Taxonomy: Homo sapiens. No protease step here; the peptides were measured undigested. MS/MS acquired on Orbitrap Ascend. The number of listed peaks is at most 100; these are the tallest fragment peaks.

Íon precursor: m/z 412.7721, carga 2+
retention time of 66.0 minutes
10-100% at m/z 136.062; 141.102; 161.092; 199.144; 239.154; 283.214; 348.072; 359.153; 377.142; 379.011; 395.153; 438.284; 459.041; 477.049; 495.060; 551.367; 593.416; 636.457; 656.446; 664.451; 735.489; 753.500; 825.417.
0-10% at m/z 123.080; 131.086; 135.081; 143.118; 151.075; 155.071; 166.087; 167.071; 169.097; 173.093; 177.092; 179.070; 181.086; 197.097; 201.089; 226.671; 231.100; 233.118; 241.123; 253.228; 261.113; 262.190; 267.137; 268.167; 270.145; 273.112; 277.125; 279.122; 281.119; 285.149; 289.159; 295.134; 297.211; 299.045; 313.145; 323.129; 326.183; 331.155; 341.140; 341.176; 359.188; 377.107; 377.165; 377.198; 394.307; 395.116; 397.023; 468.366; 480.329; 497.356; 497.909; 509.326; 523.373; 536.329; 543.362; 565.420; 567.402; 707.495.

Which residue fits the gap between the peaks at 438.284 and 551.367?
The step is 113.083; leucine or isoleucine (L/I) has residue mass 113.084 and matches it.

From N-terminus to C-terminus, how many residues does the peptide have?
Length: 8 residues.

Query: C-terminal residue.
A (alanine).

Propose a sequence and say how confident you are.
  APLRLIAA (prob. 0.99)

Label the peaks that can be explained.
a2 = 141.102; y2 = 161.092; b2 = 169.097; b4 = 438.284; int PLRL = 480.329; a5 = 523.373; y5 = 543.362; b5 = 551.367; int PLRLI = 593.416; a6 = 636.457; y6 = 656.446; b6 = 664.451; a7 = 707.495; b7 = 735.489; y7 = 753.500

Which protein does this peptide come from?
Midasin (MDN1, Q9NU22), residues 11 to 18.